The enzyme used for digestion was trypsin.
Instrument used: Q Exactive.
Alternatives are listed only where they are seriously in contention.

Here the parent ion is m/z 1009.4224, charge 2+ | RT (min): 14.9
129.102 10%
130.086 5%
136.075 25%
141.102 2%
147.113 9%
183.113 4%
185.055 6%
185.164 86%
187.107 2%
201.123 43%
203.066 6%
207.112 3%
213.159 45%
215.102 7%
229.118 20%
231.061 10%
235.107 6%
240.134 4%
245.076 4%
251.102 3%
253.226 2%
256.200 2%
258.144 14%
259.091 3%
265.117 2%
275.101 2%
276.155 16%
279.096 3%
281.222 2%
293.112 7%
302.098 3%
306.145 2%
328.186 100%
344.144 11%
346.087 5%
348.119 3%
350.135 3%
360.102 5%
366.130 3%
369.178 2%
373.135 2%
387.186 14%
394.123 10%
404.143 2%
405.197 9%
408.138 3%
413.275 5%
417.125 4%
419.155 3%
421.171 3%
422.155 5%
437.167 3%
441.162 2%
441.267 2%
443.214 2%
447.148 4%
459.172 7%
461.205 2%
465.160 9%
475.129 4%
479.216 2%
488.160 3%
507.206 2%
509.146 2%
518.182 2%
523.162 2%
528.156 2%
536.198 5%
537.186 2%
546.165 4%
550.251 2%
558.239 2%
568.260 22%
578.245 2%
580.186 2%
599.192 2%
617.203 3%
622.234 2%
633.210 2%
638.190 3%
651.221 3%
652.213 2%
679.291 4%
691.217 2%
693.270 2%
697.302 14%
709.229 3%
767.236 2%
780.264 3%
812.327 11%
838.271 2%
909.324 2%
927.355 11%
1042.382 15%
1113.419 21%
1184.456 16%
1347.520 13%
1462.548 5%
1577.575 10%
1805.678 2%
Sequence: IVDLDDYAADDDEYEEK
P(correct): 99%
Other possibilities: none
Modifications: none | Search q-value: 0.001 | Measured neutral mass: 2016.830 Da | Residues the ladder does not order: I1-V2
Peak annotations: 129.102 (y1-H2O), 130.086 (y1-NH3), 136.075 (imm(Y)), 147.113 (y1), 185.164 (a2), 187.107 (VD-CO internal), 201.123 (DL-CO internal), 203.066 (DD-CO internal), 207.112 (YA-CO internal), 213.159 (b2), 215.102 (VD internal), 229.118 (DL internal), 231.061 (DD internal), 235.107 (YA internal), 245.076 (DE internal), 251.102 (DY-CO internal), 258.144 (y2-H2O), 259.091 (EE internal), 265.117 (EY-CO internal), 275.101 (EY-H2O internal), 276.155 (y2), 279.096 (DY internal), 293.112 (EY internal), 302.098 (ADD internal), 306.145 (YAA internal), 328.186 (b3), 344.144 (DLD internal), 346.087 (DDD internal), 350.135 (DYA internal), 360.102 (DDE internal), 373.135 (AADD internal), 387.186 (y3-H2O), 394.123 (DDY internal), 404.143 (EYE-H2O internal), 405.197 (y3), 408.138 (DEY internal), 413.275 (a4), 417.125 (ADDD internal), 421.171 (DYAA internal), 422.155 (EYE internal), 441.267 (b4), 443.214 (VDLD internal), 459.172 (DLDD internal), 465.160 (DDYA internal), 475.129 (DDDE internal), 507.206 (LDDY internal), 523.162 (DDEY internal), 550.251 (y4-H2O), 568.260 (y4), 679.291 (y5-H2O), 697.302 (y5), 812.327 (y6), 927.355 (y7), 1042.382 (y8), 1113.419 (y9), 1184.456 (y10), 1347.520 (y11), 1462.548 (y12), 1577.575 (y13), 1805.678 (y15)